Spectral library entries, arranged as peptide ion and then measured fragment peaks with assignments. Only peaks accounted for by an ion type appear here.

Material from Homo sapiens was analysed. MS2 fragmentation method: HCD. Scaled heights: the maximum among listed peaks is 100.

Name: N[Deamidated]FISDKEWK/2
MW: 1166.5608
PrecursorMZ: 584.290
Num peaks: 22
120.081 60 imm. F
129.102 21 y1-H2O
130.086 17 y1-NH3
147.113 8 y1
159.091 5 imm. W
201.125 4 int IS
233.165 44 int FI-CO
235.108 100 a2
261.161 15 int FI
263.103 49 b2
316.166 4 y2-NH3
331.163 4 int SDK
333.194 38 y2
444.229 17 y3-H2O
453.242 24 y7++
460.203 14 int SDKE
590.330 21 y4
705.357 8 y5
774.380 7 y6-H2O
792.390 100 y6
835.390 7 b7
905.480 43 y7
ID confidence: very strong